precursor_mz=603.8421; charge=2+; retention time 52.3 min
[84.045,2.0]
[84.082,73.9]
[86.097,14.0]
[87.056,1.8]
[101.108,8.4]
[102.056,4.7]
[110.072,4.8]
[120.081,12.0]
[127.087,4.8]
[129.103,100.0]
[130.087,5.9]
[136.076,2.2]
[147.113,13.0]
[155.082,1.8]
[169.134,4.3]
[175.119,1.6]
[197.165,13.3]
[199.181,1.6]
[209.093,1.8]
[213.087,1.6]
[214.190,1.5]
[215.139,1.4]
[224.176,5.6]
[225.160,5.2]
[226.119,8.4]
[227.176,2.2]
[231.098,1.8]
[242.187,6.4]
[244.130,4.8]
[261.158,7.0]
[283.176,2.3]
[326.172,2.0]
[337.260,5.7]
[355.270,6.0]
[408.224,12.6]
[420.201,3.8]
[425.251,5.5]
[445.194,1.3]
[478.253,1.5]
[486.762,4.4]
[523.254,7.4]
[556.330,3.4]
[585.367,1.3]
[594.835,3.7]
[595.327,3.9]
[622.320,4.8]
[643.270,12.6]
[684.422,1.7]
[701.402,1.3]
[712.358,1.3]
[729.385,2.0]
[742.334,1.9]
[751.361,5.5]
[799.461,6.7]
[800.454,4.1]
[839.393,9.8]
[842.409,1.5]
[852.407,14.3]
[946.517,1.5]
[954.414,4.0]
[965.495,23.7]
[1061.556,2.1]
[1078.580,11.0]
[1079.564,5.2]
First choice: KLLTEVDFNK
Estimated confidence: firm
Intensity explained: 76%
Protein's organism: Homo sapiens
Observed mass: 1205.670 Da
Order not shown by the fragments: none
Fragment matches:
| m/z | ion |
|---|---|
| 129.103 | y1-H2O |
| 84.082 | immonium K-NH3 |
| 965.495 | y8 |
| 852.407 | y7 |
| 86.097 | immonium L/I |
| 147.113 | y1 |
| 408.224 | y3 |
| 120.081 | immonium F |
| 1078.580 | y9 |
| 101.108 | a1 |
| 523.254 | y4 |
| 261.158 | y2 |
| 799.461 | b7 |
| 242.187 | b2 |
| 355.270 | b3 |
| 130.087 | y1-NH3 |
| 337.260 | b3-H2O |
| 224.176 | b2-H2O |
| 751.361 | y6 |
| 225.160 | b2-NH3 |
| 244.130 | y2-NH3 |
| 622.320 | y5 |
| 102.056 | immonium E |
| 595.327 | prec-NH3 2+ |
| 594.835 | prec-H2O 2+ |
| 1061.556 | y9-NH3 |
| 84.045 | immonium E-H2O |
| 87.056 | immonium N |
| 684.422 | b6 |
| 946.517 | b8 |
| 214.190 | a2 |
| 445.194 | int. TEVD |
| 585.367 | b5 |

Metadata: The specimen is from Homo sapiens. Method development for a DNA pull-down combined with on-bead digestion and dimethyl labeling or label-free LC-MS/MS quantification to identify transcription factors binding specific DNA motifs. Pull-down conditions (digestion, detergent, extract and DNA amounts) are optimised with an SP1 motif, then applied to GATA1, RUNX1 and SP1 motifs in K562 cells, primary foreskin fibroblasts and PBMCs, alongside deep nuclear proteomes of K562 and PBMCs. Recorded for this sample: treatment: SP1 motif DNA; method: label-free; digestion: trypsin and LysC. The protease used was trypsin. Fragmentation = HCD.